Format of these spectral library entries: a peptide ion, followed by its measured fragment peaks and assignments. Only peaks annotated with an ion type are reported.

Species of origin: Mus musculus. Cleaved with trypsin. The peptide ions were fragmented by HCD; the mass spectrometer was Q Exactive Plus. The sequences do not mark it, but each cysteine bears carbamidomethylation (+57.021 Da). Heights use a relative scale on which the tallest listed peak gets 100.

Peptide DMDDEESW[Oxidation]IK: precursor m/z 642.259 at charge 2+
mass=102.055;height=8(immonium E) mass=104.053;height=11(immonium M) mass=129.102;height=18(y(1)-H2O) mass=130.086;height=17(y(1)-NH3) mass=147.113;height=24(y(1)) mass=219.080;height=100(a(2)) mass=245.076;height=4(int. DE) mass=247.074;height=22(b(2))
mass=260.196;height=10(y(2)) mass=290.113;height=5(int. SW[Oxidation]) mass=344.094;height=2(b(3)-H2O) mass=462.269;height=4(y(3)) mass=549.304;height=20(y(4)) mass=678.345;height=11(y(5)) mass=807.382;height=9(y(6)) mass=922.418;height=17(y(7))
mass=1019.430;height=8(y(8)-H2O) mass=1037.444;height=47(y(8))
P(correct): 0.90